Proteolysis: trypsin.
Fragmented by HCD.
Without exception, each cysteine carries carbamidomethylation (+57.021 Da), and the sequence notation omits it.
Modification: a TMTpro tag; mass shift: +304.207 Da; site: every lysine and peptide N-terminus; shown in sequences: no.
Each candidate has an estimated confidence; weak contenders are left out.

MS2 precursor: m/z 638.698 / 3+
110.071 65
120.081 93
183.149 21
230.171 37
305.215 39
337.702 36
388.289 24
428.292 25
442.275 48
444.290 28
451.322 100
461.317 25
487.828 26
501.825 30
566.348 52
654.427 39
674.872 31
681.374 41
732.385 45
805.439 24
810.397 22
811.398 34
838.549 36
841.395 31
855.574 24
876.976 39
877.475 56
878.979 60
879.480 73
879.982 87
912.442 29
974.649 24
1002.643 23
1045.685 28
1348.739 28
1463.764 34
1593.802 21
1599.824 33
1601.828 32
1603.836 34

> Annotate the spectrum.
451.322: y_1; 566.348: y_2; 681.374: y_3; 912.442: y_5; 461.317: b_1; 855.574: b_5; 428.292: b_5^2; 1002.643: b_6; 501.825: b_6^2; 1348.739: b_9; 674.872: b_9^2; 1463.764: b_10; 732.385: b_10^2; 654.427: b_3-17; 838.549: b_5-17; 974.649: a_6; 120.081: imm F; 305.215: tag ion

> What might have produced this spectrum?
1. RPLLAFACDDK (99%)

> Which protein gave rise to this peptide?
THO complex subunit 3 (THOC3, Q96J01), residues 319 to 329.